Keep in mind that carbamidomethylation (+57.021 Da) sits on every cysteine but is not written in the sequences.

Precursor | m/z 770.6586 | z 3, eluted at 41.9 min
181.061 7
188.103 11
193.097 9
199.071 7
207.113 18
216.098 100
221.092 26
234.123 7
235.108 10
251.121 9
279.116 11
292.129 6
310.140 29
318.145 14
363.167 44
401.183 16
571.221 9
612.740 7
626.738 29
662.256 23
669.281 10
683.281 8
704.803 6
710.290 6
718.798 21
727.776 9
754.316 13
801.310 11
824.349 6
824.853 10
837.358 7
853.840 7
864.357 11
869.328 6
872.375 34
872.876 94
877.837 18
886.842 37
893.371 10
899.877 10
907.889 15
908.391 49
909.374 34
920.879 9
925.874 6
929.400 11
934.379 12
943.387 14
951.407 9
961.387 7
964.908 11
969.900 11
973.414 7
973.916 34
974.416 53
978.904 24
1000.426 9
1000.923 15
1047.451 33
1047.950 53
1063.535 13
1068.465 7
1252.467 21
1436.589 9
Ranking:
#1 TNFMAPGMEEDRPMGQIAYGA plus an aluminium ion in place of three protons (+23.958 Da), site not determined - 40%
Fragment annotation: a2+ = 188.10, b2-NH3+ = 199.07, b2+ = 216.10, y3-H2O+ = 292.13, y3+ = 310.14, b3+ = 363.17, internal-EDR = 401.18, y15++ = 824.85, y16-H2O++ = 864.36, y17-H2O++ = 899.88, y18++ = 974.42, b18++ = 1000.92, y19++ = 1047.95, y10+ = 1063.54

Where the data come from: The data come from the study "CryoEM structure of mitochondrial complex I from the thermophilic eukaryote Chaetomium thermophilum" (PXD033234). The origin of the sample is Thermochaetoides thermophila. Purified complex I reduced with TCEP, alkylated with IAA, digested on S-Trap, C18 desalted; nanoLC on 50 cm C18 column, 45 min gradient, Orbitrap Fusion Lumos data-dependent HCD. The sample: material: purified mitochondrial complex I. Proteolytic enzyme: trypsin. The mass spectrometer used was Orbitrap Fusion Lumos, with HCD as the fragmentation method.